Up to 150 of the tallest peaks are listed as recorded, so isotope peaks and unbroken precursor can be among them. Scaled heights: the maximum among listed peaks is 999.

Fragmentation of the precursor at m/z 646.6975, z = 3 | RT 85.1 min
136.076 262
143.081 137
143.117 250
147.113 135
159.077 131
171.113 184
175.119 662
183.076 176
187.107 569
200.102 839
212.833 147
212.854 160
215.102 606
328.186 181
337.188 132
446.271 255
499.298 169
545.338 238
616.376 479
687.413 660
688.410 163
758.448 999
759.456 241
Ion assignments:
internal AA	143.081
internal IG-CO	143.117
internal IG	171.113
y1	175.119
b2-NH3	183.076
internal VS	187.107
b2	200.102
y4	446.271
y5	545.338
y6	616.376
y7	687.413
y7 13C	688.410
y8	758.448
y8 13C	759.456
Suggested sequence: AQATIIGSGPNGLAAAVSLAR
How sure: strong, 90%
Chemical formula: C83H144N26O27; Calculated monoisotopic mass: 1937.0694 Da; Precursor mass error: +0.6 ppm; Intensity explained: 75%; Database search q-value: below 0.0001; Measured neutral mass: 1937.071 Da; Residues the ladder does not order: A1-Q2, A3-L13, S18-A20

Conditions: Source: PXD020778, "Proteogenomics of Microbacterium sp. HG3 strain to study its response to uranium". The sample was obtained from Microbacterium sp. The sample: strain: HG3. The proteins had been digested by trypsin. The instrument was Q Exactive HF.